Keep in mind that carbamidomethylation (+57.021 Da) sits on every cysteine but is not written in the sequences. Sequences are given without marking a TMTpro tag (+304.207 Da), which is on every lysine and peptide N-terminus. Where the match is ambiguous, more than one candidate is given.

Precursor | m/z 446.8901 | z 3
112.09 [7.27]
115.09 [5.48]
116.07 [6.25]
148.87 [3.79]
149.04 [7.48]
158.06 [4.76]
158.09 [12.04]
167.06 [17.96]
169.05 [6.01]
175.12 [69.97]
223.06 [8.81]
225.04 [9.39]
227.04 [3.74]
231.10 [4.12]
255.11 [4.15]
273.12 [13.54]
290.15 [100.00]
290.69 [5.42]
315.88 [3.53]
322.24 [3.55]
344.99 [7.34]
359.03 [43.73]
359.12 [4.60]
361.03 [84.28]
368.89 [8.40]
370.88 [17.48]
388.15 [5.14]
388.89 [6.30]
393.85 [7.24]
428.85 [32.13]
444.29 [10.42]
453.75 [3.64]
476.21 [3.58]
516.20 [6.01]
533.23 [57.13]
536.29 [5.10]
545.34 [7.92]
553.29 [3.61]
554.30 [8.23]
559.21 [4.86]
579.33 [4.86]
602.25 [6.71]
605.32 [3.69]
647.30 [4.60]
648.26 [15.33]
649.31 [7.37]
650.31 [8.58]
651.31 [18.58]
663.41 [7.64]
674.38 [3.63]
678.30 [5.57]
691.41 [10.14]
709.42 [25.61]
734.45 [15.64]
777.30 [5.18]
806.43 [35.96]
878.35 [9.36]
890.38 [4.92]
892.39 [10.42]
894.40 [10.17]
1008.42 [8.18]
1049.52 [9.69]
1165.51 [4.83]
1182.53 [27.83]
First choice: RTEN[Deamidated]GADDR - 0.99
Molecular formula: C46[13C]7H88N16[15N]2O22
Calculated monoisotopic mass: 1337.6496 Da
Mass error: -0.9 ppm
Backbone bonds with an ion: 7 of 8
From protein: Ashwin (Q922M7)
Location: 117-125
Order not fixed by the main ion series: A6-D7
Identified fragments: y1 175.12; y2 290.15; y4 476.21; y5 533.23; y6 648.26; y7 777.30; y8 878.35; b3 691.41; b4 806.43; b7 1049.52; y1-NH3 158.09; y2-NH3 273.12; y3-NH3 388.15; y5-NH3 516.20; b2-NH3 545.34; b3-NH3 674.38; a3 663.41; TE internal 231.10; N[Deamidated]GAD internal 359.12; immonium R-NH3 112.09

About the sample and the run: The origin of the sample is Mus musculus. The digest was prepared with trypsin. These spectra were measured on Orbitrap Fusion Lumos.